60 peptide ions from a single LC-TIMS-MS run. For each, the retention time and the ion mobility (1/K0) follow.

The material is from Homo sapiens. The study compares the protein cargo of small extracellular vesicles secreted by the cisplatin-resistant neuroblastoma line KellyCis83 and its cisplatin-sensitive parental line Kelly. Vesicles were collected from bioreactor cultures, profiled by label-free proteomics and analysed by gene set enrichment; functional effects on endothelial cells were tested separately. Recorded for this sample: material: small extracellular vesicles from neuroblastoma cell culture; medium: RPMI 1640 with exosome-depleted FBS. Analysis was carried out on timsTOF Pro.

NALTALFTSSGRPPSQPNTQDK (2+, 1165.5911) RT 34.6 min; 1/K0 = 1.277
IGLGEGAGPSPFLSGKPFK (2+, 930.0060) RT 37.4 min; 1/K0 = 1.127
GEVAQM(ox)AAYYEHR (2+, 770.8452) RT 14.9 min; 1/K0 = 1.011
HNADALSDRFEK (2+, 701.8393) RT 12.9 min; 1/K0 = 0.984
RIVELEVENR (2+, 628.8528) RT 19.2 min; 1/K0 = 0.918
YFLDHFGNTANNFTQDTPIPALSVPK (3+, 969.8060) RT 47.9 min; 1/K0 = 0.980
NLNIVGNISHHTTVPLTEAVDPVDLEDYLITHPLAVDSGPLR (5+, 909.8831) RT 55.8 min; 1/K0 = 1.123
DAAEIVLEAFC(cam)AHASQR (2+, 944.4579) RT 45.8 min; 1/K0 = 1.184
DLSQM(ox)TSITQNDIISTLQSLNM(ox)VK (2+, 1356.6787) RT 55.7 min; 1/K0 = 1.333
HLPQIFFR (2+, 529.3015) RT 31.8 min; 1/K0 = 0.863
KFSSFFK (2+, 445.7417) RT 20.9 min; 1/K0 = 0.781
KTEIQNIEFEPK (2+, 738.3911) RT 23.3 min; 1/K0 = 1.035
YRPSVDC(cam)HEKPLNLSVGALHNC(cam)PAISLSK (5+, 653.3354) RT 30.3 min; 1/K0 = 0.961
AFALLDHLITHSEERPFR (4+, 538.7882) RT 38.7 min; 1/K0 = 0.809
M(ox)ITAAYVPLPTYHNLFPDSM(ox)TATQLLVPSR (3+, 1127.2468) RT 51.8 min; 1/K0 = 1.078
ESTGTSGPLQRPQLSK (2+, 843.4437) RT 16.4 min; 1/K0 = 1.054
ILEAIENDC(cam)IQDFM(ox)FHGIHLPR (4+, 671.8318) RT 44.9 min; 1/K0 = 0.901
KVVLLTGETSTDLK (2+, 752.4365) RT 24.5 min; 1/K0 = 1.042
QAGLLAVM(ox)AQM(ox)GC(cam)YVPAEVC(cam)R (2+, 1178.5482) RT 36.6 min; 1/K0 = 1.219
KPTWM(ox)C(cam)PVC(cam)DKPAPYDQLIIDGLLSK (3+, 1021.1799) RT 45.4 min; 1/K0 = 1.039
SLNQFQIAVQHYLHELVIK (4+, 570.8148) RT 52.8 min; 1/K0 = 0.853
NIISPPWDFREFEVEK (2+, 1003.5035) RT 46.4 min; 1/K0 = 1.155
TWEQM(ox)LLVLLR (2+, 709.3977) RT 56.7 min; 1/K0 = 1.000
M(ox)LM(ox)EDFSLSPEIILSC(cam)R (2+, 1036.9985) RT 49.4 min; 1/K0 = 1.160
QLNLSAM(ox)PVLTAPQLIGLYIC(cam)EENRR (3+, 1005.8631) RT 53.8 min; 1/K0 = 1.132
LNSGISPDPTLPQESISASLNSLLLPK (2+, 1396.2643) RT 56.2 min; 1/K0 = 1.389
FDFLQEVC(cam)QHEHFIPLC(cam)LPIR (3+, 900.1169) RT 53.9 min; 1/K0 = 1.037
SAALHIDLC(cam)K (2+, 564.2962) RT 22.1 min; 1/K0 = 0.879
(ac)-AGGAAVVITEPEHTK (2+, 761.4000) RT 19.4 min; 1/K0 = 1.069
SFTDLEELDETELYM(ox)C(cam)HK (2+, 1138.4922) RT 39.1 min; 1/K0 = 1.266
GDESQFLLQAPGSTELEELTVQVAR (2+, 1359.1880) RT 54.8 min; 1/K0 = 1.324
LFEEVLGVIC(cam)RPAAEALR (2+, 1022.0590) RT 49.2 min; 1/K0 = 1.230
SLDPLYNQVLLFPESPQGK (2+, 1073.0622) RT 50.4 min; 1/K0 = 1.191
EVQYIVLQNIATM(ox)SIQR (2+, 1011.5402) RT 44.1 min; 1/K0 = 1.238
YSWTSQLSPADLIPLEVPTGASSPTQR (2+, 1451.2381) RT 55.0 min; 1/K0 = 1.362
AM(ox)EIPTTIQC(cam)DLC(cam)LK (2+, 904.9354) RT 37.7 min; 1/K0 = 1.100
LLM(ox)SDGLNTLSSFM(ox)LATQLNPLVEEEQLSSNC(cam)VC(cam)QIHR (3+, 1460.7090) RT 56.2 min; 1/K0 = 1.201
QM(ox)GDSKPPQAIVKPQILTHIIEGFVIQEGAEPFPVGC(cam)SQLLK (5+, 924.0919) RT 57.2 min; 1/K0 = 1.052
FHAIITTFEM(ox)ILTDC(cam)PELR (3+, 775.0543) RT 55.5 min; 1/K0 = 0.925
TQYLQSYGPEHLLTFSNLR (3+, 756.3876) RT 42.6 min; 1/K0 = 0.915
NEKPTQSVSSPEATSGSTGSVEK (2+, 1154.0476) RT 12.4 min; 1/K0 = 1.163
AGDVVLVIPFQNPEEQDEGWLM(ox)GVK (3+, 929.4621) RT 54.6 min; 1/K0 = 1.019
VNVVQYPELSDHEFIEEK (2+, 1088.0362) RT 35.2 min; 1/K0 = 1.210
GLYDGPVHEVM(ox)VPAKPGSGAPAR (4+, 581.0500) RT 24.7 min; 1/K0 = 0.921
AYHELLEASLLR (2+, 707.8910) RT 33.5 min; 1/K0 = 1.005
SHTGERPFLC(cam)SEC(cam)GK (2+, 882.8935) RT 11.8 min; 1/K0 = 1.057
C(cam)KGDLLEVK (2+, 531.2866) RT 15.9 min; 1/K0 = 0.867
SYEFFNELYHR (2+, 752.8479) RT 36.1 min; 1/K0 = 1.014
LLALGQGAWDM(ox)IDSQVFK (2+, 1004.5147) RT 51.3 min; 1/K0 = 1.156
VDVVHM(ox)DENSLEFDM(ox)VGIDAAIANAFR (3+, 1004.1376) RT 54.8 min; 1/K0 = 1.005
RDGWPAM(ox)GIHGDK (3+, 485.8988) RT 12.3 min; 1/K0 = 0.795
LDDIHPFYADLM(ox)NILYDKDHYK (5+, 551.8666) RT 45.0 min; 1/K0 = 0.844
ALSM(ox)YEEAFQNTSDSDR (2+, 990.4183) RT 29.1 min; 1/K0 = 1.109
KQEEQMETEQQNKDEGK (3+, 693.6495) RT 8.0 min; 1/K0 = 0.885
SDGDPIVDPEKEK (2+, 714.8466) RT 15.5 min; 1/K0 = 0.966
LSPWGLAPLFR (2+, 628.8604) RT 51.7 min; 1/K0 = 0.910
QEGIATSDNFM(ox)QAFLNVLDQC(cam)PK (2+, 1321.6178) RT 53.3 min; 1/K0 = 1.321
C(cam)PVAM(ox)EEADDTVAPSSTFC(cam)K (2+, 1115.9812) RT 25.4 min; 1/K0 = 1.188
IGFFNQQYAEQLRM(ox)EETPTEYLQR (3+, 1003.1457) RT 42.1 min; 1/K0 = 1.011
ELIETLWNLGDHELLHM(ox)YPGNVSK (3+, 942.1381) RT 50.3 min; 1/K0 = 1.039